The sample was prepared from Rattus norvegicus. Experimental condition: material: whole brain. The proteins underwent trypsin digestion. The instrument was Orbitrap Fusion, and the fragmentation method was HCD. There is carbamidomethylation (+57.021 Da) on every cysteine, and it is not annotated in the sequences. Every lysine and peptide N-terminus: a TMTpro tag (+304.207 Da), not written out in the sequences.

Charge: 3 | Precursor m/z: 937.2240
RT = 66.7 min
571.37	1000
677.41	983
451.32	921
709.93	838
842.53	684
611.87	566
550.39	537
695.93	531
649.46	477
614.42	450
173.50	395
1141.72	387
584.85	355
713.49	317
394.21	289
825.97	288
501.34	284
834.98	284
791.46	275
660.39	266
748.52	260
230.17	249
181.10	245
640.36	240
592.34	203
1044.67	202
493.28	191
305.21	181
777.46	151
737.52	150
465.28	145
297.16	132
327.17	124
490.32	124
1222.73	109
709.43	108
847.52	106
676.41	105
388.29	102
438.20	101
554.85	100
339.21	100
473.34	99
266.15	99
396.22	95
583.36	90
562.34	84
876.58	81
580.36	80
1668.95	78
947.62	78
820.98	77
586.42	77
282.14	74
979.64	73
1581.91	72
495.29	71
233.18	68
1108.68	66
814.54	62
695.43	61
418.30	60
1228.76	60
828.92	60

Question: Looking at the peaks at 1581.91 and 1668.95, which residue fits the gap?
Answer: Measured gap 87.04 versus residue mass 87.03: a match to serine (S).

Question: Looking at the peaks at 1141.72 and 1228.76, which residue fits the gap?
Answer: The gap comes to 87.04. The residue that fits is serine (S), residue mass 87.03.

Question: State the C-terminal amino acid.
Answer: K (lysine).

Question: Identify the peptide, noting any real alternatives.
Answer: KLEEGGPVYSPPAQVVVK (confident)

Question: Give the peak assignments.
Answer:
- 266.15: internal PPA
- 282.14: internal SPP
- 297.16: internal PAQ
- 305.21: whole tag
- 394.21: internal PPAQ
- 396.22: internal PAQV
- 451.32: y1
- 490.32: b3++
- 493.28: internal PPAQV
- 495.29: internal PAQVV
- 550.39: y2
- 554.85: b4++
- 571.37: y8++
- 583.36: b5++
- 592.34: internal PPAQVV
- 611.87: b6++
- 649.46: y3
- 660.39: b7++
- 709.93: b8++
- 737.52: b1
- 748.52: y4
- 791.46: b9++
- 825.97: b10-H2O++
- 834.98: b10++
- 876.58: y5
- 947.62: y6
- 979.64: b3
- 1044.67: y7
- 1108.68: b4
- 1141.72: y8
- 1222.73: b6
- 1228.76: y9
- 1581.91: b9
- 1668.95: b10

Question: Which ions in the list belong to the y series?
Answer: y1, y2, y3, y4, y5, y6, y7, y8 and y9.

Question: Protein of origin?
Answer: Mitochondrial proton/calcium exchanger protein (Letm1, Q5XIN6), residues 132 to 149.

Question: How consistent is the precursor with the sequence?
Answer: Against the calculated m/z of 937.2263, the error is -2.5 ppm.